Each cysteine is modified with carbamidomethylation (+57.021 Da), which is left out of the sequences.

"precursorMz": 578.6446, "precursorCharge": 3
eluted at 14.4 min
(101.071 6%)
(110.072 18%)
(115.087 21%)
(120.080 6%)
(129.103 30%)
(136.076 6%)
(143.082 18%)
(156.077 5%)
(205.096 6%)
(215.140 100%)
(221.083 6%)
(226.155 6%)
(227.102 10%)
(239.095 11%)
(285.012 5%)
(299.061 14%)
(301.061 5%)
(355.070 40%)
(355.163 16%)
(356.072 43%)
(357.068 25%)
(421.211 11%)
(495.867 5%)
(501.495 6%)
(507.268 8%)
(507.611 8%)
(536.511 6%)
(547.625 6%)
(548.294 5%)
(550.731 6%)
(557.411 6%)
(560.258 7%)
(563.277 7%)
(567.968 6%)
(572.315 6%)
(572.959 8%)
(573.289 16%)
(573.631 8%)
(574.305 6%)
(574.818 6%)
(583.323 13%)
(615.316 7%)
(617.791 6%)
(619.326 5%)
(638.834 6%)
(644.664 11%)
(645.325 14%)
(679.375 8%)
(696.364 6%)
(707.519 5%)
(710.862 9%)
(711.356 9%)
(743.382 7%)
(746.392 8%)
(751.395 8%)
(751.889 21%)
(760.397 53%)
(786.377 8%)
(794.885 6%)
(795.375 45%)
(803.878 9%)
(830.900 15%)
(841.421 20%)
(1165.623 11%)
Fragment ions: y2 215.14, b5 615.32, b7 841.42, b7(2+) 421.21, b10 1165.62, b10(2+) 583.32, b12(2+) 696.36, b13(2+) 760.40, b10-H2O(2+) 574.31, b10-NH3(2+) 574.82, b13-H2O(2+) 751.40, b13-NH3(2+) 751.89, precursor-NH3(3+) 572.96, PEQ internal 355.16, PKVPEQ internal 679.38, imm(Q) 101.07, precursor-NH3(3+) 13C 573.29
What it could be:
- KRDQSPEPKVPEQPV | 0.90
Modifications: none
Formula: C75H124N22O25
Monoisotopic mass: 1732.9108 Da
Precursor error: +0.7 ppm
Observed mass: 1732.912 Da
Order not fixed by the main ion series: K1-S5, P6-E7, P8-V10, P11-E12, P14-V15

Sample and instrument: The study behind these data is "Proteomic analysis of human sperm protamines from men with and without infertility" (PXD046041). The sample material stems from Homo sapiens. Recorded for this sample: material: sperm; extract: acid-extracted protamines, gel bands of protamine 1 and 2. The protein sample was treated with chymotrypsin for digestion. Spectra were acquired on Orbitrap Fusion Lumos.